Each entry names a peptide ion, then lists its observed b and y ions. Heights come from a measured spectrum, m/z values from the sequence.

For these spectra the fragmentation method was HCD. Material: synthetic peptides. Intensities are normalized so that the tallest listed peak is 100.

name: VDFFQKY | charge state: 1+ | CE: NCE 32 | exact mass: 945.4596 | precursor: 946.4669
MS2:
215.103; 26 b2
310.176; 42 y2
362.171; 100 b3
438.235; 11 y3
509.239; 24 b4
585.303; 10 y4
637.298; 10 b5
732.372; 15 y5
847.398; 3 y6

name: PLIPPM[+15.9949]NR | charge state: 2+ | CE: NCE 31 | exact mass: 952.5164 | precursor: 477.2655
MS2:
175.119; 2 y1
211.144; 97 b2
267.129; 1 y4^2+
315.655; 26 y5^2+
324.228; 11 b3
372.197; 2 y6^2+
533.250; 8 y4
630.303; 100 y5
743.387; 19 y6
856.471; 6 y7

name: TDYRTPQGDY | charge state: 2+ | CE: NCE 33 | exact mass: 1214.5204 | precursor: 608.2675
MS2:
182.081; 100 y1
217.082; 33 b2
297.108; 24 y2
536.246; 26 b4
579.241; 18 y5
637.294; 30 b5
836.390; 21 y7
862.405; 47 b7
919.427; 25 b8
999.453; 49 y8
1034.454; 47 b9
1114.480; 10 y9

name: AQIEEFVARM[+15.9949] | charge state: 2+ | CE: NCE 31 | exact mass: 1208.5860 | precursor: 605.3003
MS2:
166.053; 7 y1
200.103; 100 b2
313.187; 13 b3
322.154; 6 y2
393.191; 18 y3
442.230; 4 b4
492.260; 16 y4
505.752; 3 y8^2+
571.272; 2 b5
639.328; 24 y5
718.341; 1 b6
768.371; 27 y6
897.413; 42 y7
1010.498; 41 y8
1044.547; 2 b9

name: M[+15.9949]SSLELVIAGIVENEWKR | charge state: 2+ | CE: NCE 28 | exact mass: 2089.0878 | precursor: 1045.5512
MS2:
175.119; 17 y1
235.075; 8 b2
564.233; 25 b5
677.317; 33 b6
732.379; 17 y5
776.386; 50 b7
861.421; 17 y6
889.470; 25 b8
960.507; 58 b9
1017.529; 8 b10
1073.574; 17 y8
1130.595; 100 y9
1201.632; 83 y10
1314.716; 83 y11
1413.785; 33 y12
1526.869; 17 y13

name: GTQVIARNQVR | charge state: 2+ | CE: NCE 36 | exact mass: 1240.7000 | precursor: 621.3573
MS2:
159.076; 14 b2
175.119; 100 y1
274.187; 5 y2
287.135; 53 b3
386.203; 43 b4
516.289; 24 y4
542.323; 8 y9^2+
743.427; 6 y6
840.469; 34 b8
968.527; 23 b9
1067.596; 23 b10